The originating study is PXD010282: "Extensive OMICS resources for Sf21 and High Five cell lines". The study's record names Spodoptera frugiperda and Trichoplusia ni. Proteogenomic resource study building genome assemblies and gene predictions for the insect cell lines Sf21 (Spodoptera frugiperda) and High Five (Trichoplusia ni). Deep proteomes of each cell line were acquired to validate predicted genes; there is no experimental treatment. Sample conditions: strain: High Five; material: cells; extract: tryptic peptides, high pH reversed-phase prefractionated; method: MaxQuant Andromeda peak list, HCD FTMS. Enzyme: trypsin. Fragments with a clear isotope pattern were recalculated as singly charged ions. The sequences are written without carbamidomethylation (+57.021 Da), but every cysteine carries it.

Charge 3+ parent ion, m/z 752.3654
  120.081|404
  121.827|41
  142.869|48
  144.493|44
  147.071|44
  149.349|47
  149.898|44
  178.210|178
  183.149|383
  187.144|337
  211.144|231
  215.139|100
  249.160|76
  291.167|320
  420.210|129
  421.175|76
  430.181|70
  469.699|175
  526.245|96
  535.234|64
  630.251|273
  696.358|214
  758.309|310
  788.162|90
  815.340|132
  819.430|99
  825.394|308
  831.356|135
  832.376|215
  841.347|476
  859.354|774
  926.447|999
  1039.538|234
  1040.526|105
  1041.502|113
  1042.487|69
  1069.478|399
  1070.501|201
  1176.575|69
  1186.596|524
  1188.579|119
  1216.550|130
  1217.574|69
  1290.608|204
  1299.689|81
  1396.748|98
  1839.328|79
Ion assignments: 291.167: y3, 420.210: y4, 696.358: y6, 825.394: y7, 926.447: y8, 1039.538: y9, 1186.596: y10, 1299.689: y11, 1396.748: y12, 630.251: b6, 758.309: b8, 859.354: b9, 430.181: b9 2+, 1069.478: b11, 1216.550: b12, 841.347: b9-H2O, 421.175: b9-H2O 2+, 469.699: b10-H2O 2+, 526.245: b11-H2O 2+, 831.356: a9, 1041.502: a11, 183.149: int PL-CO, 187.144: int LT-CO, 211.144: int PL, 215.139: int LT, 120.081: immonium F
Best hit: ERDGGDAGTPLFLTEYIESGK, probability 99%
Formula: C98H151N25O36
Monoisotopic mass: 2254.0754 Da
Explained intensity: 78%
Protein: Carboxypeptidase (LOC113494524, A0A7E5VK88)
Protein positions: 31-51
Protein's organism: Trichoplusia ni
Precursor neutral mass: 2254.074 Da
Peptide ends: one end was not made by the enzyme
Order not shown by the fragments: E1-D6, A7-G8, Y16-I17, S19-K21